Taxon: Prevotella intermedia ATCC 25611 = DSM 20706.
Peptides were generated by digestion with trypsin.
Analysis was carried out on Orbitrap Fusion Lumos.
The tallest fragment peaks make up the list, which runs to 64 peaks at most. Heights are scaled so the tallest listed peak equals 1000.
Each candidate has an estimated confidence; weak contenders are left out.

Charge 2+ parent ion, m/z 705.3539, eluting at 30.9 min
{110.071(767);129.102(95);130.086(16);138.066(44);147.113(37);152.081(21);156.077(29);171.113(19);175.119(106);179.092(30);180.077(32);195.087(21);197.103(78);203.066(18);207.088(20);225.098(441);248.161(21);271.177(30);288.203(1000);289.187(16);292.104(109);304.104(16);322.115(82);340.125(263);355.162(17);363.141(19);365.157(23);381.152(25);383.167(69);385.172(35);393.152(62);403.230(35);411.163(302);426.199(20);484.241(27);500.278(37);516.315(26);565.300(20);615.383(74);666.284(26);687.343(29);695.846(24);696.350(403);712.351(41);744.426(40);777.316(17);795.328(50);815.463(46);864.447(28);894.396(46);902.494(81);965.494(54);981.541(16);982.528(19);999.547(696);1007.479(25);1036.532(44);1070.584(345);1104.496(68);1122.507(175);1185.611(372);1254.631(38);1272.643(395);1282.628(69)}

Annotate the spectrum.
y1: 175.119
y2: 288.203
y3: 403.230
y4: 516.315
y5: 615.383
y6: 744.426
y7: 815.463
y8: 902.494
y9: 999.547
y9 2+: 500.278
y10: 1070.584
y11: 1185.611
y12: 1272.643
b2: 225.098
b3: 340.125
b4: 411.163
b7: 666.284
b8: 795.328
b9: 894.396
b10: 1007.479
b11: 1122.507
y2-NH3: 271.177
y9-H2O: 981.541
y9-NH3: 982.528
y12-H2O: 1254.631
b2-H2O: 207.088
b3-H2O: 322.115
b4-H2O: 393.152
b8-H2O: 777.316
b11-H2O: 1104.496
a2: 197.103
a4: 383.167
precursor-H2O 2+: 696.350
SD internal: 203.066
PSAE internal: 385.172
PSAEV internal: 484.241
imm(H): 110.071

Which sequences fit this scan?
HSDAPSAEVIDLR (secure)

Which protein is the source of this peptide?
Cell envelope biogenesis protein LolA (CTM58_10055, A0A2M8TQ75), residues 191 to 203; the same sequence is also encoded elsewhere (other genes: 3).